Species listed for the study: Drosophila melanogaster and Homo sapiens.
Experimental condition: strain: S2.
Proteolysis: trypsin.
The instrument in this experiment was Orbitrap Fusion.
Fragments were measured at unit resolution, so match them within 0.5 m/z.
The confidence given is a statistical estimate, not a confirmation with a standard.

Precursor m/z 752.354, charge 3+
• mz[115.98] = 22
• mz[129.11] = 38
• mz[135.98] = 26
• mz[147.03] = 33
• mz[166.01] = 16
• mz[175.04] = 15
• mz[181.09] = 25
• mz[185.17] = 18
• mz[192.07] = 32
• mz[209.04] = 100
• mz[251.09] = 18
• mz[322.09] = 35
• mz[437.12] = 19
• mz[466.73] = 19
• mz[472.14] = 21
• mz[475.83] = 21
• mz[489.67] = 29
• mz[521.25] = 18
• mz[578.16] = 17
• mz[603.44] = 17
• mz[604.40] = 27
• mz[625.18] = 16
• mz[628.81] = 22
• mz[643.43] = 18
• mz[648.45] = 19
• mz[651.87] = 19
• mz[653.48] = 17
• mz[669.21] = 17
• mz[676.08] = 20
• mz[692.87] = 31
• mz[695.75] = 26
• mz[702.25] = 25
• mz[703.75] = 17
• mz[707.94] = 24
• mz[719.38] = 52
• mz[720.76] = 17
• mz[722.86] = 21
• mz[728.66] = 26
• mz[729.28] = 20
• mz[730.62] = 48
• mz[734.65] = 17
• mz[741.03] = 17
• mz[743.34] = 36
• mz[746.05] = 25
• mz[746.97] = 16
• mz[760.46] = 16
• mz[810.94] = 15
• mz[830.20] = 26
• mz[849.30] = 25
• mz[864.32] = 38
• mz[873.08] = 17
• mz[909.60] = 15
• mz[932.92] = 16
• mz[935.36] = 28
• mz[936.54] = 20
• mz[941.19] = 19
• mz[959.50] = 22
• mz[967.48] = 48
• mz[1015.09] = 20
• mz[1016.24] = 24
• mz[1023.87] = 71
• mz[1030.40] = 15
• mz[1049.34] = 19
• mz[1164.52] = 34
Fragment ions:
- 129.11: y1-H2O
- 147.03: y1
- 181.09: y3++ or a2
- 209.04: b2
- 322.09: b3
- 437.12: b4
- 489.67: b9++
- 625.18: a6
- 651.87: b12-H2O++
- 707.94: y14++
- 864.32: y9
- 935.36: y10
- 936.54: y10 13C
- 967.48: y19++
- 1015.09: y20-H2O++
- 1023.87: y20++
- 1049.34: y11
- 1164.52: y12
Proposed sequence: AHLDESSTHLDNAGNTSGSTIK
Posterior probability: 99%
PTMs: none
Theoretical neutral mass: 2254.0462 Da
Matched intensity: 38%
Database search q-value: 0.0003